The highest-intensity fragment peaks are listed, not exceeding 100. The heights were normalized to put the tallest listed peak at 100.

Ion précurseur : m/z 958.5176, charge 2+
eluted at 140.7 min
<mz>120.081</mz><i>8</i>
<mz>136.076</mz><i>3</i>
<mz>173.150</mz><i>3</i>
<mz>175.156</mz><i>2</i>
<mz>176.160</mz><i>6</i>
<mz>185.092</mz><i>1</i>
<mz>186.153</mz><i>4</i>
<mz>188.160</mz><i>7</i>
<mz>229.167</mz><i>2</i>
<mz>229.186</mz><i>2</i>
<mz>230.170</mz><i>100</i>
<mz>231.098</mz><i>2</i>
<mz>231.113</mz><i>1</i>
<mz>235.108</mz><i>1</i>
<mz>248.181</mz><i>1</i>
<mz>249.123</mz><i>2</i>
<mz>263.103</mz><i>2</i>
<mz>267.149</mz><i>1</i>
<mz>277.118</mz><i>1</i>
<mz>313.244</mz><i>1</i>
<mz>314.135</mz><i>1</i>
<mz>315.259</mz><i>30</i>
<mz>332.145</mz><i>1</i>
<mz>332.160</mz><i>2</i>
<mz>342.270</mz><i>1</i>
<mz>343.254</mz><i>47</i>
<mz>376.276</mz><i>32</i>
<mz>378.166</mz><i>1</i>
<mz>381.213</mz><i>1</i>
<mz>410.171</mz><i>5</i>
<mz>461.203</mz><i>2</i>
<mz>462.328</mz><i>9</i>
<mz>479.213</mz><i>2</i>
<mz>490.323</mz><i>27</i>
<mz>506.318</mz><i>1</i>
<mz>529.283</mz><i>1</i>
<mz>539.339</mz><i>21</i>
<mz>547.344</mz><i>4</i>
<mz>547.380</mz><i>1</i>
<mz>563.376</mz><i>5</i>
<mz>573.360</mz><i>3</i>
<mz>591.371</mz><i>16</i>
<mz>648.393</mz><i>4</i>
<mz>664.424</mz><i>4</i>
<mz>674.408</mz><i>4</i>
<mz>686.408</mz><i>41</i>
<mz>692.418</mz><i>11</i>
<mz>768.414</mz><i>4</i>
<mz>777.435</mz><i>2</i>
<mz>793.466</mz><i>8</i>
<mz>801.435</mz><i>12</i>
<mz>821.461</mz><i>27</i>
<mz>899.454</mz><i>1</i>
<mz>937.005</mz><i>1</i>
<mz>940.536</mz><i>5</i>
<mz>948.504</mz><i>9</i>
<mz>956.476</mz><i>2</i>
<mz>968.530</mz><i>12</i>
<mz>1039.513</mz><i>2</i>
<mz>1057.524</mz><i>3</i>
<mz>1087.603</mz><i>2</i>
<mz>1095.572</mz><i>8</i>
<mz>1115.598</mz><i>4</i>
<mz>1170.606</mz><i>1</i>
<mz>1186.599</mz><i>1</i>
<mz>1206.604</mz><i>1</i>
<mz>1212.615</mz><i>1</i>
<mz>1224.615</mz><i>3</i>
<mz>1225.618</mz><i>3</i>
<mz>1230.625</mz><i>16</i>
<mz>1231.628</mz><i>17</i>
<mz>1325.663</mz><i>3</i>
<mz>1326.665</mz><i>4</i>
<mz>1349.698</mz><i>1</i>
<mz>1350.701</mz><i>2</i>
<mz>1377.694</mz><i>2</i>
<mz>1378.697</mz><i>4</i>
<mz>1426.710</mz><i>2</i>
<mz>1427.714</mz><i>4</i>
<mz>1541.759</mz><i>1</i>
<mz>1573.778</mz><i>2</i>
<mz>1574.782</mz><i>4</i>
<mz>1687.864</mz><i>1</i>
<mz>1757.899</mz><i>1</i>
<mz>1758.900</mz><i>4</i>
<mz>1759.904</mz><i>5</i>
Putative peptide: [TMT6plex]-LFTTEFFDFYK[TMT6plex]
Confidence: near certain
Could also be: none found
Elemental formula: C90[13C]8H136N14[15N]2O23; Calculated mass: 1915.0173 Da; Cleavages seen: 10 of 10; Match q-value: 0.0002; Source protein: FI07923p (Karybeta3, Q9VN44); Protein positions: 66-76; Protein's organism: Drosophila melanogaster; Residues the ladder does not order: none
Identified fragments: 376.276 y_1, 539.339 y_2, 686.408 y_3, 801.435 y_4, 948.504 y_5, 1095.572 y_6, 1224.615 y_7, 1325.663 y_8, 1426.710 y_9, 1573.778 y_10, 343.254 b_1, 490.323 b_2, 591.371 b_3, 692.418 b_4, 821.461 b_5, 968.530 b_6, 1115.598 b_7, 1230.625 b_8, 1377.694 b_9, 1206.604 y_7-H2O, 573.360 b_3-H2O, 674.408 b_4-H2O, 1212.615 b_8-H2O, 315.259 a_1, 462.328 a_2, 563.376 a_3, 664.424 a_4, 793.466 a_5, 940.536 a_6, 1087.603 a_7, 1349.698 a_9, 231.098 int TE, 231.113 int FT-H2O, 235.108 int FD-CO, 249.123 int FT, 263.103 int FD, 277.118 int EF, 314.135 int TTE-H2O, 332.145 int TTE, 378.166 int TEF, 410.171 int FFD, 479.213 int FTTE, 120.081 imm F, 136.076 imm Y, 230.170 tag ion, 1225.618 y_7 isotope, 1231.628 b_8 isotope, 1326.665 y_8 isotope, 1350.701 a_9 isotope, 1378.697 b_9 isotope, 1427.714 y_9 isotope, 1574.782 y_10 isotope

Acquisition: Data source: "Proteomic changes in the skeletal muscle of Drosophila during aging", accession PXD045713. Species sampled: Drosophila melanogaster. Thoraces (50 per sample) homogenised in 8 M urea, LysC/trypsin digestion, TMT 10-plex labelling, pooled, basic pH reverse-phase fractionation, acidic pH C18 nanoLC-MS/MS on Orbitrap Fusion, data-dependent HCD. Digestion enzyme: trypsin. Which instrument and fragmentation? Orbitrap Fusion and HCD.